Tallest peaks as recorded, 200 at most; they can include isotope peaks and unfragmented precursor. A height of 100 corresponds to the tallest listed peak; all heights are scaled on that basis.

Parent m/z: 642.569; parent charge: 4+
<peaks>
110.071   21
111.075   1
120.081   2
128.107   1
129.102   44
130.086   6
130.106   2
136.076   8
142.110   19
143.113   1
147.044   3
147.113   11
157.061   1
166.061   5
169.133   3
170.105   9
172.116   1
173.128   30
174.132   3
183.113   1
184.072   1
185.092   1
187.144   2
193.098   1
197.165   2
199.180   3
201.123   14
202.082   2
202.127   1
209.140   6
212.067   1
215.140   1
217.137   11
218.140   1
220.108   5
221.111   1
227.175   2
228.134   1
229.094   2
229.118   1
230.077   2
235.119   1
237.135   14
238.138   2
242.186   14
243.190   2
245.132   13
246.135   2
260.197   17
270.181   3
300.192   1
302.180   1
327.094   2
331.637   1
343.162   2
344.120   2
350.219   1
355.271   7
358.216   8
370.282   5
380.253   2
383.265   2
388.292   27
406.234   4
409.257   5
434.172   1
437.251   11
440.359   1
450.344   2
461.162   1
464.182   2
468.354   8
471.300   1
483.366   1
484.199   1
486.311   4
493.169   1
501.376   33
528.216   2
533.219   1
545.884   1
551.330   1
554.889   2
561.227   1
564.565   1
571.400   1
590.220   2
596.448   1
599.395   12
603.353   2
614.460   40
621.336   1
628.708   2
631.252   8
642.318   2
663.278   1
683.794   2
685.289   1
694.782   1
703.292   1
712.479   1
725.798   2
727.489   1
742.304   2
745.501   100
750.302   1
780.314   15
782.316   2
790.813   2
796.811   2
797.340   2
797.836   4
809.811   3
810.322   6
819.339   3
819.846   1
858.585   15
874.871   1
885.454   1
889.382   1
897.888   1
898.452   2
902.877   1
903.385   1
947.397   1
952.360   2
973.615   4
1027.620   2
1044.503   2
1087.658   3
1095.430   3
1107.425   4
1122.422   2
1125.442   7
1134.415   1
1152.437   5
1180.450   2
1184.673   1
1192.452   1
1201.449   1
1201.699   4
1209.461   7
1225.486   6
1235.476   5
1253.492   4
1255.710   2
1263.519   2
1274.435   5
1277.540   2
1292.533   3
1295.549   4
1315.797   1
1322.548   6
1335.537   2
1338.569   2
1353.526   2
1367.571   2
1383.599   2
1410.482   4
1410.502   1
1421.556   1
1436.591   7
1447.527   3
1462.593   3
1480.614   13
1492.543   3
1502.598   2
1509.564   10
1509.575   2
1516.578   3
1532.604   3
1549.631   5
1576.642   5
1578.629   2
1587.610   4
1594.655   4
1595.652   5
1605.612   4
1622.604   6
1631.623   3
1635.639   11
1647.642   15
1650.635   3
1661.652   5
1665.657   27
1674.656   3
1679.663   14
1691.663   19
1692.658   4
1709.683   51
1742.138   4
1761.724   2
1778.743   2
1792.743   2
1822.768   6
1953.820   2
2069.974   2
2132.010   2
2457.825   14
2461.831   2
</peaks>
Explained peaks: none made
Peptide: no peptide assigned
Neutral mass: 2566.247 Da

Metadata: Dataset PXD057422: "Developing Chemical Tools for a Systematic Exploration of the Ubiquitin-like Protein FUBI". Sample organism: Homo sapiens. Recorded for this sample: strain: HEK293T; material: cell lysate pulldown; extract: neutravidin affinity pulldown. The enzyme used for digestion was trypsin. Measured on Orbitrap Exploris 480. Where isotope peaks gave a fragment's charge, it was converted to its singly charged m/z.